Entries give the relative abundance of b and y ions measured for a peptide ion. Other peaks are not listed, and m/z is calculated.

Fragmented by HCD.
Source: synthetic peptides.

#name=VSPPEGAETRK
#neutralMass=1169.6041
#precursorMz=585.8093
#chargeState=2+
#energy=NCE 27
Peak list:
147.11   1 [y(1)+]
187.11   2 [b(2)+]
284.16   1 [b(3)+]
381.21   1 [b(4)+]
404.26   1 [y(3)+]
444.23   2 [y(8)++]
492.76   100 [y(9)++]
510.26   1 [b(5)+]
533.30   1 [y(4)+]
536.28   7 [y(10)++]
604.34   1 [y(5)+]
661.36   1 [y(6)+]
767.36   1 [b(8)+]
790.41   1 [y(7)+]
887.46   5 [y(8)+]
984.51   3 [y(9)+]
1024.51   1 [b(10)+]
1071.54   1 [y(10)+]

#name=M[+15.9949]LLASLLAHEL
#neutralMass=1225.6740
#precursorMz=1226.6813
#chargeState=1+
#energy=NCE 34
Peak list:
261.13   29 [b(2)+]
374.21   37 [b(3)+]
398.20   100 [y(3)+]
445.25   23 [b(4)+]
469.24   45 [y(4)+]
532.28   21 [b(5)+]
582.32   39 [y(5)+]
645.36   19 [b(6)+]
853.48   21 [y(8)+]
966.54   24 [b(9)+]
966.56   24 [y(9)+]

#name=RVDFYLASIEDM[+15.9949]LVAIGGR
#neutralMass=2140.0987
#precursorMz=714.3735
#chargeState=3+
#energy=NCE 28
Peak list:
175.12   5 [y(1)+]
232.14   8 [y(2)+]
256.18   1 [b(2)+]
286.68   1 [y(6)++]
289.16   71 [y(3)+]
341.17   2 [b(5)++]
371.20   4 [b(3)+]
397.71   12 [b(6)++]
402.25   37 [y(4)+]
416.74   2 [y(8)++]
433.23   9 [b(7)++]
473.28   100 [y(5)+]
476.75   7 [b(8)++]
518.27   8 [b(4)+]
533.29   3 [b(9)++]
538.77   2 [y(10)++]
572.35   71 [y(6)+]
595.32   3 [y(11)++]
597.81   3 [b(10)++]
655.32   14 [b(11)++]
681.34   36 [b(5)+]
685.44   30 [y(7)+]
728.84   23 [b(12)++]
730.89   1 [y(14)++]
785.38   8 [b(13)++]
794.42   38 [b(6)+]
812.42   1 [y(15)++]
832.47   11 [y(8)+]
834.92   2 [b(14)++]
865.46   48 [b(7)+]
870.44   2 [b(15)++]
947.50   31 [y(9)+]
952.49   37 [b(8)+]
955.49   1 [b(17)++]
1065.57   23 [b(9)+]
1076.54   35 [y(10)+]
1189.62   5 [y(11)+]
1194.62   13 [b(10)+]
1276.66   5 [y(12)+]
1309.64   7 [b(11)+]
1347.69   2 [y(13)+]
1456.68   6 [b(12)+]
1569.76   2 [b(13)+]

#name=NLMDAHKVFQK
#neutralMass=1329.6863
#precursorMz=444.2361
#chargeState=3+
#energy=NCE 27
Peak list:
147.11   19 [y(1)+]
228.13   8 [b(2)+]
275.17   3 [y(2)+]
325.21   1 [y(5)++]
359.17   1 [b(3)+]
393.73   5 [y(6)++]
422.24   7 [y(3)+]
429.25   15 [y(7)++]
486.77   30 [y(8)++]
521.31   9 [y(4)+]
552.29   100 [y(9)++]
592.80   3 [b(10)++]
608.83   20 [y(10)++]
649.40   7 [y(5)+]
786.46   3 [y(6)+]
972.53   2 [y(8)+]

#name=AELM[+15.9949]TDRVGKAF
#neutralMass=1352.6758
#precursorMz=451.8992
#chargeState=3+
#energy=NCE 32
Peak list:
166.09   100 [y(1)+]
201.09   88 [b(2)+]
237.12   42 [y(2)+]
314.17   9 [b(3)+]
339.21   7 [y(6)++]
365.22   11 [y(3)+]
396.72   8 [y(7)++]
422.24   13 [y(4)+]
447.25   47 [y(8)++]
520.76   63 [y(9)++]
559.29   8 [b(10)++]
577.31   65 [y(10)++]
641.83   10 [y(11)++]
677.41   18 [y(6)+]
792.44   17 [y(7)+]
893.48   84 [y(8)+]

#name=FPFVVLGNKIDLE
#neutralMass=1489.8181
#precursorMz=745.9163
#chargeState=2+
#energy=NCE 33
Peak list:
148.06   19 [y(1)+]
245.13   100 [b(2)+]
261.14   17 [y(2)+]
376.17   3 [y(3)+]
392.20   56 [b(3)+]
451.25   1 [y(8)++]
489.26   2 [y(4)+]
491.27   40 [b(4)+]
501.79   1 [b(9)++]
558.33   3 [b(10)++]
590.33   22 [b(5)+]
615.85   15 [b(11)++]
617.35   10 [y(5)+]
672.38   8 [y(12)++]
672.39   8 [b(12)++]
703.42   10 [b(6)+]
731.39   6 [y(6)+]
760.44   2 [b(7)+]
788.41   41 [y(7)+]
874.48   4 [b(8)+]
901.50   36 [y(8)+]
1000.57   32 [y(9)+]
1002.58   5 [b(9)+]
1099.64   20 [y(10)+]
1115.66   4 [b(10)+]
1230.69   8 [b(11)+]
1246.70   14 [y(11)+]
1343.76   3 [y(12)+]
1343.77   3 [b(12)+]

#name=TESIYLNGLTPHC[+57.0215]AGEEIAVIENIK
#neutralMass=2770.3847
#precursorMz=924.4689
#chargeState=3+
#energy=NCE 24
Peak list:
147.11   1 [y(1)+]
231.10   36 [b(2)+]
260.20   2 [y(2)+]
318.13   27 [b(3)+]
374.24   5 [y(3)+]
431.21   8 [b(4)+]
503.28   6 [y(4)+]
594.28   7 [b(5)+]
616.37   10 [y(5)+]
707.36   4 [b(6)+]
715.43   5 [y(6)+]
786.47   11 [y(7)+]
791.90   22 [y(14)++]
821.40   2 [b(7)+]
840.42   50 [y(15)++]
878.43   2 [b(8)+]
890.95   40 [y(16)++]
899.56   6 [y(8)+]
936.93   3 [b(17)++]
947.49   5 [y(17)++]
976.00   33 [y(18)++]
991.51   2 [b(9)+]
1028.60   4 [y(9)+]
1033.02   62 [y(19)++]
1089.56   64 [y(20)++]
1092.56   2 [b(10)+]
1171.10   100 [y(21)++]
1214.66   6 [y(11)+]
1227.64   12 [y(22)++]
1271.15   51 [y(23)++]
1285.70   3 [y(12)+]
1445.73   4 [y(13)+]
1679.84   9 [y(15)+]

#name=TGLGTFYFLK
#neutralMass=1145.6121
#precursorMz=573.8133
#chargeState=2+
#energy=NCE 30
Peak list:
147.11   25 [y(1)+]
159.08   38 [b(2)+]
260.20   12 [y(2)+]
272.16   19 [b(3)+]
329.18   7 [b(4)+]
407.27   11 [y(3)+]
494.78   5 [y(8)++]
570.33   13 [y(4)+]
717.40   20 [y(5)+]
818.44   23 [y(6)+]
875.47   100 [y(7)+]
988.55   20 [y(8)+]
1045.57   17 [y(9)+]

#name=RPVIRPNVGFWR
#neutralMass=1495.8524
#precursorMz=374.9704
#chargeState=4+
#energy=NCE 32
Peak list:
175.12   16 [y(1)+]
181.10   1 [y(2)++]
254.16   5 [b(2)+]
254.64   2 [y(3)++]
311.71   8 [b(5)++]
353.23   5 [b(3)+]
360.24   4 [b(6)++]
361.20   33 [y(2)+]
417.26   100 [b(7)++]
466.31   3 [b(4)+]
466.79   4 [b(8)++]
495.30   15 [b(9)++]
508.27   24 [y(3)+]
516.28   1 [y(8)++]
565.29   25 [y(4)+]
568.84   1 [b(10)++]
572.82   1 [y(9)++]
622.41   1 [b(5)+]
664.36   1 [y(5)+]
719.47   1 [b(6)+]
833.51   1 [b(7)+]
875.45   1 [y(7)+]

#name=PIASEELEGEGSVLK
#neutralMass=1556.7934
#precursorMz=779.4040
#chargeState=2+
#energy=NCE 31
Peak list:
147.11   15 [y(1)+]
211.14   80 [b(2)+]
260.20   17 [y(2)+]
282.18   48 [b(3)+]
359.27   5 [y(3)+]
369.21   15 [b(4)+]
446.30   6 [y(4)+]
498.26   11 [b(5)+]
503.32   26 [y(5)+]
627.30   19 [b(6)+]
632.36   7 [y(6)+]
689.38   44 [y(7)+]
730.88   2 [y(14)++]
740.38   10 [b(7)+]
818.43   31 [y(8)+]
869.43   9 [b(8)+]
926.45   3 [b(9)+]
931.51   31 [y(9)+]
1055.49   4 [b(10)+]
1060.55   30 [y(10)+]
1112.51   3 [b(11)+]
1189.59   22 [y(11)+]
1199.54   2 [b(12)+]
1276.63   50 [y(12)+]
1347.66   100 [y(13)+]
1460.75   12 [y(14)+]

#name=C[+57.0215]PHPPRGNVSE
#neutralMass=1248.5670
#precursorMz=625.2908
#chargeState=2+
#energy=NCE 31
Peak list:
148.06   2 [y(1)+]
235.09   4 [y(2)+]
258.09   6 [b(2)+]
395.15   21 [b(3)+]
428.22   29 [y(8)++]
448.20   1 [y(4)+]
458.71   1 [b(8)++]
492.20   1 [b(4)+]
496.75   100 [y(9)++]
505.23   1 [y(5)+]
508.25   2 [b(9)++]
545.28   3 [y(10)++]
551.76   2 [b(10)++]
661.33   1 [y(6)+]
758.38   11 [y(7)+]
855.43   70 [y(8)+]
992.49   15 [y(9)+]
1015.49   1 [b(9)+]

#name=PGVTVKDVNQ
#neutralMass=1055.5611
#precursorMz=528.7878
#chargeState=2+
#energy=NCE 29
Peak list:
147.08   100 [y(1)+]
155.08   94 [b(2)+]
254.15   69 [b(3)+]
261.12   40 [y(2)+]
355.20   26 [b(4)+]
398.73   9 [b(8)++]
454.27   28 [b(5)+]
455.75   17 [b(9)++]
475.21   7 [y(4)+]
582.36   11 [b(6)+]
603.31   51 [y(5)+]
697.39   20 [b(7)+]
702.38   33 [y(6)+]
796.46   33 [b(8)+]
803.43   93 [y(7)+]
902.49   27 [y(8)+]
910.50   54 [b(9)+]
959.52   63 [y(9)+]